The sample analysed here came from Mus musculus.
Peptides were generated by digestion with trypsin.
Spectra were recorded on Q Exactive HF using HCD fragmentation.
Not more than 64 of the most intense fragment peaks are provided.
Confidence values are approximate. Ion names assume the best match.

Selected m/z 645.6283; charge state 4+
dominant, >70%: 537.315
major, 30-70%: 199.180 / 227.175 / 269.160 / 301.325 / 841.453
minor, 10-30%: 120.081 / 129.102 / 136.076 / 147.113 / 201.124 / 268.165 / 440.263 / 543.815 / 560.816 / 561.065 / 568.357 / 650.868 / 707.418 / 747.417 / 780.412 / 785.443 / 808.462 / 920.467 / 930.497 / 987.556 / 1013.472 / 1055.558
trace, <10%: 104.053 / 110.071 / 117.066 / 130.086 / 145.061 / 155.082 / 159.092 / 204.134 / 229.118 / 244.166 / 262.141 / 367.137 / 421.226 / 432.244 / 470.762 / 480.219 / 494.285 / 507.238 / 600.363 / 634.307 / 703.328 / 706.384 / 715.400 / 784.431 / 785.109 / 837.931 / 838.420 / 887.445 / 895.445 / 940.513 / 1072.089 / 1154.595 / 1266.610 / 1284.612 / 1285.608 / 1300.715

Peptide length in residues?
A total of 24 residues.

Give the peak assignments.
129.102 → y1-H2O+
130.086 → y1-NH3+
136.076 → immonium Y
147.113 → y1+
199.180 → a2+
227.175 → b2+
244.166 → y2+
268.165 → internal LPG
421.226 → y8++
470.762 → y9++
560.816 → y21++++
561.065 → y21++++ 13C
568.357 → y5+
747.417 → y21+++
784.431 → y7+
785.109 → y22+++
785.443 → y22+++ 13C
841.453 → y8+
930.497 → y17++
940.513 → y9+
1055.558 → y10+
1072.089 → y20++
1154.595 → y11+

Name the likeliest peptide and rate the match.
LILPGLISSRIYVVDVGSEPRAPK
Match confidence: high
Probable second peptide in the scan: DNHLLGTFDLTGIPPAPR, 3+, precursor 645.34. Ions: b3+ 367.137, y4+ 440.263, b4+ 480.219, y5+ 537.315, y7+ 707.418, y8+ 808.462, b9+ 1013.472, b12+ 1284.612